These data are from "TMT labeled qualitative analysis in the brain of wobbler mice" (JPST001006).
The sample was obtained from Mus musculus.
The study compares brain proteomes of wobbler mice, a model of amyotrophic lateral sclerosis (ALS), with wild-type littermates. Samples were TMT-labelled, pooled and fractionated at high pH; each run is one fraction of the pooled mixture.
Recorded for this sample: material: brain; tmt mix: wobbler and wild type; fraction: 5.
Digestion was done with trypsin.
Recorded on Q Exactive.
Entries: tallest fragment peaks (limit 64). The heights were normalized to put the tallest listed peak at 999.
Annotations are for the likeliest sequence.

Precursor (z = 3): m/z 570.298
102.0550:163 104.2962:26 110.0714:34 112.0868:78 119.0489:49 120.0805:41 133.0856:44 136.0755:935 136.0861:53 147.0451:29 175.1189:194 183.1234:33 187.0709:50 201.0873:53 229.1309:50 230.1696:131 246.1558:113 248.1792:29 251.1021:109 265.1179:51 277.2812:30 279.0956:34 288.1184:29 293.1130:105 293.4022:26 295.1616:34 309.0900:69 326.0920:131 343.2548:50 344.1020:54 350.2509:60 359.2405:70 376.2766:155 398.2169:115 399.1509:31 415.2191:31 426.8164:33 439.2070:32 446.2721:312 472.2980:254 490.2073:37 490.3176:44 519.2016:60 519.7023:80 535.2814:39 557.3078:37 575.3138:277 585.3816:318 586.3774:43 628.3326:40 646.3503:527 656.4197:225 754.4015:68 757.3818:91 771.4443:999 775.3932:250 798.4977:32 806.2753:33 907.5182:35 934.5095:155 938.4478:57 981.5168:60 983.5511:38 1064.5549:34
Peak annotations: {"y1 +R": 175.1189, "y2 +A": 246.1558, "y3 +L": 359.2405, "y4 +S": 446.2721, "y5 +E": 575.3138, "y6 +A": 646.3503, "y7 +E": 775.3932, "b1 +(tmt)-L": 343.2548, "b2 +E": 472.2980, "b3 +L": 585.3816, "b4 +A": 656.4197, "b5 +D": 771.4443, "b6 +Y": 934.5095, "y2-NH3": 229.1309, "y5-H2O": 557.3078, "y7-H2O": 757.3818, "internal AD": 187.0709, "internal EA": 201.0873, "internal DY-CO": 251.1021, "internal YE-CO": 265.1179, "internal DY": 279.0956, "internal AES": 288.1184, "internal YE": 293.1130, "immonium E": 102.0550, "immonium R-NH3": 112.0868, "immonium Y": 136.0755, "tag ion": 230.1696}
Best hit: (tmt)-LELADYEAESLAR
Confidence: near certain, 99%
Matched intensity: 75%
Cleavages seen: 12 of 12
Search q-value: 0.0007
From protein: Regulator of G-protein signaling 7 (Rgs7, O54829)
Precursor neutral mass: 1707.872 Da
Stretches of unproven order: none